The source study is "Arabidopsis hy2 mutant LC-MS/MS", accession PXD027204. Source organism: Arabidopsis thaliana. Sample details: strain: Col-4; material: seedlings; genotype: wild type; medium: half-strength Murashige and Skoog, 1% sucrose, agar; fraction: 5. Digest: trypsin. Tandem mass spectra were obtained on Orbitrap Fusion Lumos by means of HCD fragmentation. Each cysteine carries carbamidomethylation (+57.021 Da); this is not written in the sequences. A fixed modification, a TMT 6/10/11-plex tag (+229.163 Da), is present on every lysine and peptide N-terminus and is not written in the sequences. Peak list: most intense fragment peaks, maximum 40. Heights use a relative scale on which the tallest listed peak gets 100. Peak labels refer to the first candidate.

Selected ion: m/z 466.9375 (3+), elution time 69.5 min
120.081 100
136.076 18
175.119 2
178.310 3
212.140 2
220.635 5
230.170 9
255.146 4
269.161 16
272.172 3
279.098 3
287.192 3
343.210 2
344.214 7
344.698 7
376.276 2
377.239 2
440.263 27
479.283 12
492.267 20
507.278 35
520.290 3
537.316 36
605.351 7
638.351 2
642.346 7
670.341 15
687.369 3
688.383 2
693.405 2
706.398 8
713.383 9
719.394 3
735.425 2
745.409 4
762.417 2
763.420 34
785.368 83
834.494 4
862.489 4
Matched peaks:
120.081 → imm. F
537.316 → y5
763.420 → b5
440.263 → y4
492.267 → b2
269.161 → y5^2
230.170 → cleaved tag
706.398 → b4
605.351 → b3
220.635 → y4^2
255.146 → y2-NH3
834.494 → a6
745.409 → b5-H2O
862.489 → b6
272.172 → y2
520.290 → y5-NH3
377.239 → b1
735.425 → a5
343.210 → y3
175.119 → y1
688.383 → b4-H2O
693.405 → y7
Putative peptide: FDLTGVPPAPR
Confidence in the match: very high, 99%
Alternative assignments: none found
Mods: only the fixed ones
Molecular formula: C62[13C]4H104N15[15N]O17
Monoisotopic mass: 1397.7870 Da
Precursor mass error: +2.6 ppm
Backbone bonds with an ion: 10 of 10